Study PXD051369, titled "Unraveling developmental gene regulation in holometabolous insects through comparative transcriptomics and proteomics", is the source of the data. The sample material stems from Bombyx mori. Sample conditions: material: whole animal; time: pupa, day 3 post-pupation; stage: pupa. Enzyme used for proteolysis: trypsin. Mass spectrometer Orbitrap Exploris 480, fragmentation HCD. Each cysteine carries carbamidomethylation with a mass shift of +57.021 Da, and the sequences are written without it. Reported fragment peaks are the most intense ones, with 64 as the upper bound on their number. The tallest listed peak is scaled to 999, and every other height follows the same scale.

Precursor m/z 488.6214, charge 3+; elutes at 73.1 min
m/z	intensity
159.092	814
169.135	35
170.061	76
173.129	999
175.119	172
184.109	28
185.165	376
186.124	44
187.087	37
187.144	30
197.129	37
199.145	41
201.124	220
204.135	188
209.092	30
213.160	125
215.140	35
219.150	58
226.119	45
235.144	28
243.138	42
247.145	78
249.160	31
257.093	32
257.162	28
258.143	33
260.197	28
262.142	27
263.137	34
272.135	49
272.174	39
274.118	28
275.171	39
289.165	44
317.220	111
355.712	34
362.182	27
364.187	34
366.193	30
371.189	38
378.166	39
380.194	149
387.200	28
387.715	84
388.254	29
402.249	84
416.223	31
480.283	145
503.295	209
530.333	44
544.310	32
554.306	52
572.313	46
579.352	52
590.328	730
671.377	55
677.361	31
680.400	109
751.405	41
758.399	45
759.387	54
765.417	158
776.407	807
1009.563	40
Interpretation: LVNKDTLTVYLGK
ID confidence: near certain
Molecular formula: C67H114N16O20; Measured neutral mass: 1462.842 Da
Fragment annotation: 185.17 a2+, 204.14 y2+, 480.28 y4+, 213.16 b2+, 317.22 y3+, 680.40 y6+, 219.15 b4-H2O++, 671.38 b6+, 579.35 y5+, 186.12 y2-H2O+, 1009.56 y9+